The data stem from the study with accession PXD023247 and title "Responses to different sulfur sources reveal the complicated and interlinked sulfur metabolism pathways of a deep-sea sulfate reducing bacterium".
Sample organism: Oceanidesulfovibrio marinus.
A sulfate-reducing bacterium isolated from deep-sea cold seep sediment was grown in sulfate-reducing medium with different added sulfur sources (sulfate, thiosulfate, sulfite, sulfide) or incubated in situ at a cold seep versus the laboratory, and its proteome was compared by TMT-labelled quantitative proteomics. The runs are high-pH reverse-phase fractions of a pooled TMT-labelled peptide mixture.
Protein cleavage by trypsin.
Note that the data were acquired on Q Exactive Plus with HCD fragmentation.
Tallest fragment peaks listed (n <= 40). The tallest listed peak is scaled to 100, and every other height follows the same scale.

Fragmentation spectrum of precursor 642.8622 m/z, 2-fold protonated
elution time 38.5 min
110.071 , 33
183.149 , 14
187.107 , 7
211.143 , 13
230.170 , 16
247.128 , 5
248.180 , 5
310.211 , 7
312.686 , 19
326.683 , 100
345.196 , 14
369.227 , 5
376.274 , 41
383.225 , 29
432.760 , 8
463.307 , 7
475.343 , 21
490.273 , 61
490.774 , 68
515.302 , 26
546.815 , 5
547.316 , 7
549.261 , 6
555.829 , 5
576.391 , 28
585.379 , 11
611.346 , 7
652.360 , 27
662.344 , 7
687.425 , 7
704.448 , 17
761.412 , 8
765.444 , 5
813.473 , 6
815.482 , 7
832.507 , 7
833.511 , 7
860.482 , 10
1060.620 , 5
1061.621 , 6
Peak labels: [(187.107, "a2"), (549.261, "y5"), (662.344, "y6"), (761.412, "y7"), (860.482, "y8")]
Top candidate: DVPIVVLSTEGR (probable, 85%); or anything else (outside chance, 15%)
Mods: none; Chemical formula: C56H97N15O19; Intensity explained: 5%; Bonds covered: 4 of 11; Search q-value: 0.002; Species: Oceanidesulfovibrio marinus; Measured neutral mass: 1283.710 Da